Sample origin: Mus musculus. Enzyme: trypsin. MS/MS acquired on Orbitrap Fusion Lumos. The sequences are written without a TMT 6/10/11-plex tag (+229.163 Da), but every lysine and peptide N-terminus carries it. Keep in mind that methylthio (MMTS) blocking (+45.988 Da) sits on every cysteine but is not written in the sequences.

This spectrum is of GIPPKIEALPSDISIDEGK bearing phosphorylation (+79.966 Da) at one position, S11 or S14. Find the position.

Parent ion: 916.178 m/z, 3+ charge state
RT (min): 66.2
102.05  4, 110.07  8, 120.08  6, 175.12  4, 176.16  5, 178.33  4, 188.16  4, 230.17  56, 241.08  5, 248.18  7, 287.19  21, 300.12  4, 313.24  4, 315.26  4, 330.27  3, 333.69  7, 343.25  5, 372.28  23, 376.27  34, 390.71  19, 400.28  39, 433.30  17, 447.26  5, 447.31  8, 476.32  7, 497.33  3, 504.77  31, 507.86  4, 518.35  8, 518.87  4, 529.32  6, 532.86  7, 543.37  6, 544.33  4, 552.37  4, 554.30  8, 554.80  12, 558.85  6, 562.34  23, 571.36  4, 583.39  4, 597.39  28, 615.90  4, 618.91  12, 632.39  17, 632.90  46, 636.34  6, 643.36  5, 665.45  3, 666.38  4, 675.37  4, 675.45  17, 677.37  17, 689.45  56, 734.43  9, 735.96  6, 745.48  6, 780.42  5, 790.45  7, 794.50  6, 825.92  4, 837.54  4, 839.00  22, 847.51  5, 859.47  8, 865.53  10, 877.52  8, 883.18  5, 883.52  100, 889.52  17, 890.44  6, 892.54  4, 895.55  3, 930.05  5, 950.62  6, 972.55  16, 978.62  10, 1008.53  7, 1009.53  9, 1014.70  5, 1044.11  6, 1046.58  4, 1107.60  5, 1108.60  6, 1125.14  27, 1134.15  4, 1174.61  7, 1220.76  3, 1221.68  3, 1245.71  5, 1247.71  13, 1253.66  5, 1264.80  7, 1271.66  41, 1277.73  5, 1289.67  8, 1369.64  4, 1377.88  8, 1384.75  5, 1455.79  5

Judged by b12^2+ at 839.00 and b13^2+ at 895.55, the fit is to S14 and not to S11. GIPPKIEALPSDIS[+79.9663]IDEGK, with S14 as the site.

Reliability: 99%
Fragment matches: 102.05 = Imm-E | 230.17 = tag ion | 287.19 = b1 | 300.12 = internal PSD | 372.28 = a2 | 376.27 = y1 | 400.28 = b2 | 433.30 = y2 | 476.32 = b5^2+ | 497.33 = b3 | 532.86 = b6^2+ | 544.33 = y3-H2O | 552.37 = internal PPK | 562.34 = y3 | 597.39 = b7^2+ | 632.90 = b8^2+ | 636.34 = y10-H3PO4^2+ | 665.45 = internal IPPK | 677.37 = y4 | 689.45 = b9^2+ | 790.45 = y5 | 794.50 = internal PPKIE | 839.00 = b12^2+ | 859.47 = y6-H3PO4 | 865.53 = internal PPKIEA | 883.52 = prec-H3PO4^3+ | 895.55 = b13^2+ | 930.05 = b14-H3PO4^2+ | 972.55 = y7-H3PO4 | 1044.11 = b16-H3PO4^2+ | 1125.14 = y17-H3PO4^2+ | 1174.61 = y9-H3PO4 | 1264.80 = b8 | 1271.66 = y10-H3PO4 | 1369.64 = y10 | 1377.88 = b9 | 1384.75 = y11-H3PO4 | 1455.79 = y12-H3PO4